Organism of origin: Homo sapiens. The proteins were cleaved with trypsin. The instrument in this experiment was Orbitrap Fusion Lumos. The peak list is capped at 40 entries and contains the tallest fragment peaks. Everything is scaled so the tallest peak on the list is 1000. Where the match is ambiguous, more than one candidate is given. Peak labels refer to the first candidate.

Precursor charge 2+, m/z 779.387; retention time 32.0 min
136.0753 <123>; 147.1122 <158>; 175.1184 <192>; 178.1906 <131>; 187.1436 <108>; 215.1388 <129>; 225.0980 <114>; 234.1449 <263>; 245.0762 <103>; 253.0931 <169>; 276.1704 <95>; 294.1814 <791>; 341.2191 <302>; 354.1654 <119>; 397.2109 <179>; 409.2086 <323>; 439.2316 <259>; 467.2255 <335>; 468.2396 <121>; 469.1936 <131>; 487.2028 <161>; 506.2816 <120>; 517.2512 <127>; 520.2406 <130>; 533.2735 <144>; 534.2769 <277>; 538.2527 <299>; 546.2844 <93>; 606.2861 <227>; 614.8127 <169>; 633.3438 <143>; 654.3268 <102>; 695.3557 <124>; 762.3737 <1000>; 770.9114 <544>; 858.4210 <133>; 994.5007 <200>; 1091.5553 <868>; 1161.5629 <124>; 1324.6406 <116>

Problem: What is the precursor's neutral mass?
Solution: The neutral mass is 1556.759 Da, from (m/z − 1.00728) × 2.

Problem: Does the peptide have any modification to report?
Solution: No, there is none to report.

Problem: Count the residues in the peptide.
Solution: It contains 13 residues.

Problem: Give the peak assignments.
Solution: 136.0753 [imm. Y] | 147.1122 [y1] | 187.1436 [a2] | 215.1388 [b2] | 234.1449 [y2] | 397.2109 [y3] | 439.2316 [a4] | 467.2255 [b4] | 468.2396 [y4] | 546.2844 [y9(2+)] | 606.2861 [y10-NH3(2+)] | 614.8127 [y10(2+)] | 654.3268 [y5] | 695.3557 [internal-PPKDWA] | 994.5007 [y8] | 1091.5553 [y9] | 1161.5629 [b10] | 1324.6406 [b11]

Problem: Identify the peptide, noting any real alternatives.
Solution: TLDHPPKDWAYSK
Estimated confidence: 0.99

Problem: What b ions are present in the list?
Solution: b2, b4, b10 and b11.

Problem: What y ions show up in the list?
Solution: y1, y2, y3, y4, y5, y8, y9 and y10.